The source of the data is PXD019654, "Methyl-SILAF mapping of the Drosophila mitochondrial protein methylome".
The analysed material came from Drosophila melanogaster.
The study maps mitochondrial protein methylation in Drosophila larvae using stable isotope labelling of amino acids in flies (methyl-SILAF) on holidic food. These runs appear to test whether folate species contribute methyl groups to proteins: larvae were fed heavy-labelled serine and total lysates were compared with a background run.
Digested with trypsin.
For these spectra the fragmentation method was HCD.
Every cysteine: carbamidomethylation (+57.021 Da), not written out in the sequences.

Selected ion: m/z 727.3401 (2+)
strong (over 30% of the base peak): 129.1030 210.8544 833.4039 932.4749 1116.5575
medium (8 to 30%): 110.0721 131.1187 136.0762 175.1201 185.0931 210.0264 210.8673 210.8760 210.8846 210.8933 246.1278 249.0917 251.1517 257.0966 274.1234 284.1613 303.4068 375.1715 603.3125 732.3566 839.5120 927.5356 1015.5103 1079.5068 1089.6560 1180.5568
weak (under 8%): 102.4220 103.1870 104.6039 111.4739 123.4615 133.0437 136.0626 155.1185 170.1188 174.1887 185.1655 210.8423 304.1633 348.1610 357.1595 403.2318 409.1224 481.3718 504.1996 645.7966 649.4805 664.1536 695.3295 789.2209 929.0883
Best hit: LCTM(+15.99)VTEAEVER, probability 99%
Molecular formula: C58H100N16O23S2 | Calculated monoisotopic mass: 1452.6589 Da | Precursor mass error: +4.7 ppm | Intensity explained: 42% | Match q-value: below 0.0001 | Protein: Mitochondrial-processing peptidase subunit beta (UQCR-C1, Q9VFF0) | Neutral mass: 1452.666 Da | Order not fixed by the main ion series: L1-C2, A8-E9
Identified fragments:
- 175.1201: y1
- 304.1633: y2
- 403.2318: y3
- 603.3125: y5
- 732.3566: y6
- 833.4039: y7
- 932.4749: y8
- 1079.5068: y9
- 1180.5568: y10
- 274.1234: b2
- 375.1715: b3
- 1015.5103: y9-CH4SO
- 1116.5575: y10-CH4SO
- 357.1595: b3-H2O
- 504.1996: b4-H2O
- 246.1278: a2
- 348.1610: TM(+15.99)V internal
- 409.1224: CTM(+15.99) internal
- 133.0437: immonium C(cam)